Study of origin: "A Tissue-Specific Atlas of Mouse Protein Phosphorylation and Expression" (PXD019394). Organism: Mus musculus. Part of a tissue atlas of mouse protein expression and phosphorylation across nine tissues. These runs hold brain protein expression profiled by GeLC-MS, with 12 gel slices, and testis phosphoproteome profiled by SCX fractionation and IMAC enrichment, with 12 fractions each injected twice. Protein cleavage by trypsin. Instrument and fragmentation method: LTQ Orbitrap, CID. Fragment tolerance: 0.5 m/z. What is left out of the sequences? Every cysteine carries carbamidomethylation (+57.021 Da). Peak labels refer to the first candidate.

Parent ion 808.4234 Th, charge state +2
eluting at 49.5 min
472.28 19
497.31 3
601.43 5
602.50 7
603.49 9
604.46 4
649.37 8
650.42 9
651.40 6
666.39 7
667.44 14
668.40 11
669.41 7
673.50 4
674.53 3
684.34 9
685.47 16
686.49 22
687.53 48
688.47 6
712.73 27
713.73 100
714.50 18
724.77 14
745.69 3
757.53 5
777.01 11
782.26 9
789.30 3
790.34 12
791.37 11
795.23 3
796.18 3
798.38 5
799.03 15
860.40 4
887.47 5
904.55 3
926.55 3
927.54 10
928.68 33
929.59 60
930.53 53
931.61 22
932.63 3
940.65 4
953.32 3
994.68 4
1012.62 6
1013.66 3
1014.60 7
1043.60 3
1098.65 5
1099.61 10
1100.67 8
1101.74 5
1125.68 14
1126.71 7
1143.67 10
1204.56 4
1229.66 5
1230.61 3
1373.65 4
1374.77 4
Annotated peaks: 497.31 (b5-H2O), 667.44 (b7-H2O), 685.47 (b7), 686.49 (y7), 1098.65 (b12), 1229.66 (y13), 1230.61 (y13 iso1)
Leading candidate: R(+0.98)GDGKGLSASAPQTAAK
Conf.: less likely